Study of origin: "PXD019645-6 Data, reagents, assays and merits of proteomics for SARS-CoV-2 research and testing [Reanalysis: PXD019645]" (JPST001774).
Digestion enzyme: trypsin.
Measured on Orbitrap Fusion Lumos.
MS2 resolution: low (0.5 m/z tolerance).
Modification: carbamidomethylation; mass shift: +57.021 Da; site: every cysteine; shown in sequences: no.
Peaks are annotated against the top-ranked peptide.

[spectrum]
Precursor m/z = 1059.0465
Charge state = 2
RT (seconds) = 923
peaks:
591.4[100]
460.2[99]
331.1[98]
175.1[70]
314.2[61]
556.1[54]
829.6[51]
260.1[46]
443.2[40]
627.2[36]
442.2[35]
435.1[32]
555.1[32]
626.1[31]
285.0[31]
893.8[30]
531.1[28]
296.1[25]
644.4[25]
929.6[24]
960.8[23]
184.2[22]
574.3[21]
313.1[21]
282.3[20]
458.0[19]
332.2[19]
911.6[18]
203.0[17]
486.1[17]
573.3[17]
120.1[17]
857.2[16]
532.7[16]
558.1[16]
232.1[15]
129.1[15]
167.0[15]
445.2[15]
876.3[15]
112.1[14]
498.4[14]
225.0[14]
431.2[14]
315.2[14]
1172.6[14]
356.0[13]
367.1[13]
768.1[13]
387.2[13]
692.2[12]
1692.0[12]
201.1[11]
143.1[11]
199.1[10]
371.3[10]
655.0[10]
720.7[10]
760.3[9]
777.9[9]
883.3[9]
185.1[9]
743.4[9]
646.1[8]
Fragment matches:
175.1 y1
591.4 y4
876.3 y7
829.6 y15^2
893.8 y16^2
929.6 y17^2
260.1 b2
573.3 b5
644.4 b6
743.4 b7
857.2 b8
574.3 y4-NH3
760.3 y6-NH3
1172.6 y10-NH3
313.1 b3-H2O
442.2 b4-H2O
555.1 b5-H2O
556.1 b5-NH3
627.2 b6-NH3
232.1 a2
314.2 b3-NH3 or y2-NH3
331.1 y2 or b3
443.2 b4-NH3 or y3-NH3
460.2 b4 or y3
Suggested sequence: QMAEIAVNAVLTVADMERR [0.98]
PTMs: none | Formula: C88H153N27O29S2 | Calculated monoisotopic mass: 2116.0769 Da | Precursor mass error: +0.7 ppm | Matched intensity: 59% | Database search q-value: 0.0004 | Residues the ladder does not order: Q1-M2, A9-T12, V13-D15, M16-R18